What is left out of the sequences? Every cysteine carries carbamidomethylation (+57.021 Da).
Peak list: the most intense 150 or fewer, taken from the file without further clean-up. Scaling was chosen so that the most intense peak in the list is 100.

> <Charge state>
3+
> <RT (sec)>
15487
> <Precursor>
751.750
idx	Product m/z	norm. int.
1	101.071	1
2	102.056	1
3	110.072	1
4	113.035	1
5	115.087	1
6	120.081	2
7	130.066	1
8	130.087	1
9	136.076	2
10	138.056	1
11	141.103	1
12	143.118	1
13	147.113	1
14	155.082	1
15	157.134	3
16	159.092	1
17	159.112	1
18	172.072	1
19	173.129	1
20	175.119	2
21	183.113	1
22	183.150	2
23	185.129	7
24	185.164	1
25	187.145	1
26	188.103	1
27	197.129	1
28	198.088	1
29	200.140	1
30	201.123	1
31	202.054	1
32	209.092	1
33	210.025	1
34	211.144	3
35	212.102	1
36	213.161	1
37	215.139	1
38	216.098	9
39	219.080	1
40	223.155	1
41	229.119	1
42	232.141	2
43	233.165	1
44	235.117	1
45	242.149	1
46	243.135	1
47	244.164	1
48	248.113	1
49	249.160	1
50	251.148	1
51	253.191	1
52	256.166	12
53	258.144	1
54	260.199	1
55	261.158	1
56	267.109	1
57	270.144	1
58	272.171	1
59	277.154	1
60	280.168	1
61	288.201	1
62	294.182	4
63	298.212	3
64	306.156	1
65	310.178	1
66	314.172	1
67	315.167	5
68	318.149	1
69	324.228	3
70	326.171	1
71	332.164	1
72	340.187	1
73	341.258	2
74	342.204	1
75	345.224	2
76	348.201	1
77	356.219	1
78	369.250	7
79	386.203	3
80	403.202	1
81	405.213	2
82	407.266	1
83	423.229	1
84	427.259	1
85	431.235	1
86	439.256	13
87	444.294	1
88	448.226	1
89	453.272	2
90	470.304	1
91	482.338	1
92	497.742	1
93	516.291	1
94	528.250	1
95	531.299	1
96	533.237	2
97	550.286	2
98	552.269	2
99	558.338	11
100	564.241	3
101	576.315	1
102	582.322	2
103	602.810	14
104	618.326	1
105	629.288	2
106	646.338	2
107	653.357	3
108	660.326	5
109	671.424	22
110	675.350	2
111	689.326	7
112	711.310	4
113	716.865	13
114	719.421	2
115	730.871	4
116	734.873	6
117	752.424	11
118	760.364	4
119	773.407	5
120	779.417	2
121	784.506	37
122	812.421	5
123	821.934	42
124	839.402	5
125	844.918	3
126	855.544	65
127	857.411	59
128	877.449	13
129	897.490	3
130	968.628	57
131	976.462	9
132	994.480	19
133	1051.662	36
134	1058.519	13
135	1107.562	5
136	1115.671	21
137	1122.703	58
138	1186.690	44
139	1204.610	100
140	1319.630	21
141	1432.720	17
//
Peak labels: 147.113 (y1 +K) | 294.182 (y2 +F) | 423.229 (y3 +E) | 552.269 (y4 +E) | 689.326 (y5 +H) | 760.364 (y6 +A) | 857.411 (y7 +P) | 994.480 (y8 +H) | 497.742 (y8^2) | 1107.562 (y9 +L) | 1204.610 (y10 +P) | 602.810 (y10^2) | 1319.630 (y11 +D) | 660.326 (y11^2) | 1432.720 (y12 +L) | 716.865 (y12^2) | 773.407 (y13^2 +L) | 821.934 (y14^2 +P) | 185.129 (b2 +AL) | 256.166 (b3 +A) | 369.250 (b4 +L) | 482.338 (b5 +I) | 130.087 (y1-NH3) | 277.154 (y2-NH3) | 405.213 (y3-H2O) | 839.402 (y7-H2O) | 976.462 (y8-H2O) | 877.449 (y15-H2O^2) | 157.134 (a2) | 341.258 (a4) | 183.150 (internal PL-CO) | 201.123 (internal LD-CO) | 211.144 (internal PL) | 215.139 (internal IE-CO) | 223.155 (internal LH-CO) | 229.119 (internal LD) | 243.135 (internal IE) | 251.148 (internal LH) | 267.109 (internal HE) | 298.212 (internal LAL) | 306.156 (internal HPA) | 324.228 (internal PLL) | 326.171 (internal LDP) | 340.187 (internal IEP) | 342.204 (internal LLD) | 348.201 (internal PLH) | 356.219 (internal LIE) | 427.259 (internal ALIE) | 439.256 (internal PLLD) | 453.272 (internal LIEP) | 516.291 (internal PLHPA) | 564.241 (internal PAHEE) | 653.357 (internal PLHPAH) | 711.310 (internal PAHEEF) | 102.056 (imm(E)) | 110.072 (imm(H)) | 120.081 (imm(F))
Call: ALALIEPLLDPLHPAHEEFK
Chance of being right: 0.99
Modified residues: none
Formula: C106H165N25O29
Theoretical neutral mass: 2252.2205 Da
Matched intensity: 48%
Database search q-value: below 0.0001
Observed mass: 2252.228 Da
Order not shown by the fragments: A1-L2

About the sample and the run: Organisms in this study: Homo sapiens and Toxoplasma gondii RH. Infected human fibroblasts were lysed in cell lysis buffer. Proteins were stacked on a NuPAGE gel and digested in-gel with trypsin. NanoLC-MS/MS used a 200 cm µPAC column, a 360-min gradient and a Q Exactive HF. Experimental condition: strain: RH AP2XII-1 mAID / AP2XI-2 mAID; material: infected human foreskin fibroblast cells; genotype: AP2XII-1 and AP2XI-2 conditional double knockdown (auxin-inducible degron); treatment: indole-3-acetic acid (AP2 depletion); time: 48 h; medium: DMEM with 10% fetal bovine serum. Digestion of the proteins employed trypsin. Mass spectrometer: Q Exactive HF.